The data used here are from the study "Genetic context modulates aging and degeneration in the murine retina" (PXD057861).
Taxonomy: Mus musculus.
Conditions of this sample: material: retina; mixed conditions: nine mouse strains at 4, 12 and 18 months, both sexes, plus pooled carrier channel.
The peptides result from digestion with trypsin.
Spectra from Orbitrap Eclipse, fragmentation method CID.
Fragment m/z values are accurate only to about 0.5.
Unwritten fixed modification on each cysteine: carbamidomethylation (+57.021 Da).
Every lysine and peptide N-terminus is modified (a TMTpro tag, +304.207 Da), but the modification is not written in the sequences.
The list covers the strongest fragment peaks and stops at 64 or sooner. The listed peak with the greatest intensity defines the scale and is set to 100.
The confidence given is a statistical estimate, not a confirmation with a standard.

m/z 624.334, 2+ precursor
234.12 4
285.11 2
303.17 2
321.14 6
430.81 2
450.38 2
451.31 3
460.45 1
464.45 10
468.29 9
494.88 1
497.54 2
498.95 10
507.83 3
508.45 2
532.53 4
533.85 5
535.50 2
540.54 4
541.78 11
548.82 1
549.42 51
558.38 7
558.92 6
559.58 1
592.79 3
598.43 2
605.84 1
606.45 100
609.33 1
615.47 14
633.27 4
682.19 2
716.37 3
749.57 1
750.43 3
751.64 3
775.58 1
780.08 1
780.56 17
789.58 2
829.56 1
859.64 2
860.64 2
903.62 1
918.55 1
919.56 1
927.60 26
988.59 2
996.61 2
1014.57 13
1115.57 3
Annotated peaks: y2 +TN (234.12), y3 +S (321.14), y4 +F (468.29), y6 +TF (716.37), b2 +NI (532.53), b4 +TF (780.56), b5 +F (927.60), b6 +S (1014.57), b7 +T (1115.57), y3-H2O (303.17), y4-NH3 (451.31), b6-H2O (996.61)
Assignment: NITFFSTN, 0.99
Mods: only the fixed ones
Formula: C51[13C]7H87N11[15N]2O17
Theoretical neutral mass: 1246.6518 Da
Bond coverage: 5 of 7
Source protein: Sodium/potassium-transporting ATPase subunit alpha-3 (Atp1a3, Q6PIC6)
Protein's organism: Mus musculus
Specificity: one end was not made by the enzyme
Stretches of unproven order: N1-I2, T3-F4